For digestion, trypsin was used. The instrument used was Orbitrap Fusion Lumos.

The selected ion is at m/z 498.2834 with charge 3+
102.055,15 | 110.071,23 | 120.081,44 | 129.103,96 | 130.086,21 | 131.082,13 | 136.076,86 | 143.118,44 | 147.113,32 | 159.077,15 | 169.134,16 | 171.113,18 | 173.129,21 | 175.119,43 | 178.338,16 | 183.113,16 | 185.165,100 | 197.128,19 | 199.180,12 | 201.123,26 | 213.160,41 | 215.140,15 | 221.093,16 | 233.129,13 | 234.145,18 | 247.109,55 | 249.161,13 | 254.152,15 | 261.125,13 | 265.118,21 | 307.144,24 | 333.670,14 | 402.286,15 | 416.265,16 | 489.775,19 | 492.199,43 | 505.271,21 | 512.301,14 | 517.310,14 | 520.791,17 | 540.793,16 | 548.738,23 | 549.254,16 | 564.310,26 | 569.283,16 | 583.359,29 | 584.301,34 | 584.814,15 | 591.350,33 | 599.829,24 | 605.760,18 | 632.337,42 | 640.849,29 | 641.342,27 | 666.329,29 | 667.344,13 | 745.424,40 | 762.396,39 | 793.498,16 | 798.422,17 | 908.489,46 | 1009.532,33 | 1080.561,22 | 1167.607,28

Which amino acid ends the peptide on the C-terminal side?
Arginine, symbol R.

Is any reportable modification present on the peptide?
Nope.

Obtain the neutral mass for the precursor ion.
The neutral mass is 1491.828 Da, from (m/z − 1.00728) × 3.

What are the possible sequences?
#1 IVISATYIDDKVR (confidence 0.99)

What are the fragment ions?
  175.119 y1
  402.286 y3
  517.310 y4
  632.337 y5
  745.424 y6
  908.489 y7
  1009.532 y8
  505.271 y8++
  1080.561 y9
  540.793 y9++
  1167.607 y10
  584.301 y10++
  640.849 y11++
  213.160 b2
  185.165 a2
  136.076 Y immonium

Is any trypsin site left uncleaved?
The count is 1, after K11.